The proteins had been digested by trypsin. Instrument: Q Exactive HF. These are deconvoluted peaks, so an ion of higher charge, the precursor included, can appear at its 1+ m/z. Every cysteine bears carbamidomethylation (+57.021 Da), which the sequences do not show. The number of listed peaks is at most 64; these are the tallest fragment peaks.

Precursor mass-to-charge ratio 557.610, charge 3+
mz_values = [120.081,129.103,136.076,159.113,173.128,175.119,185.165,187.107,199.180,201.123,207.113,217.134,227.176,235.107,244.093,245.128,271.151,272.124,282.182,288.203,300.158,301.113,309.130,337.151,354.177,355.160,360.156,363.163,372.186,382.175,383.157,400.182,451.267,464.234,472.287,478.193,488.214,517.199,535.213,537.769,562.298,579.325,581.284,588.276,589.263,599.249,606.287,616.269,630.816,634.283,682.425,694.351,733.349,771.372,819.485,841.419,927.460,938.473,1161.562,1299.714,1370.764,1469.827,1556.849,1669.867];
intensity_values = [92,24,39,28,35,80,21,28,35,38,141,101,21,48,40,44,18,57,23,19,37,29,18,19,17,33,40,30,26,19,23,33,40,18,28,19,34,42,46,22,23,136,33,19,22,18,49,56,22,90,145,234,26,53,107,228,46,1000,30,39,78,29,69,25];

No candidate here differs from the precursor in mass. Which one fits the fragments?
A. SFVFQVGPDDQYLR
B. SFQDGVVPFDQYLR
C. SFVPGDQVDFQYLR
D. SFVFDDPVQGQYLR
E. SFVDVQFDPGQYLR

Candidate B.

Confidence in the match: 99%
Peak assignments: 938.473 y7 | 694.351 y5 | 841.419 y6 | 207.113 a2 | 579.325 y4 | 217.134 internal PF-CO | 120.081 immonium F | 634.283 b6 | 175.119 y1 | 272.124 internal DGV | 616.269 b6-H2O | 606.287 a6 | 235.107 b2 | 535.213 b5 | 245.128 internal PF | 517.199 b5-H2O | 360.156 internal PFD | 451.267 y3 | 244.093 internal QD | 136.076 immonium Y | 488.214 internal PFDQ | 400.182 internal QDGV | 363.163 b3 | 301.113 internal QDG | 733.349 b7 | 562.298 y4-NH3 | 288.203 y2 | 478.193 b4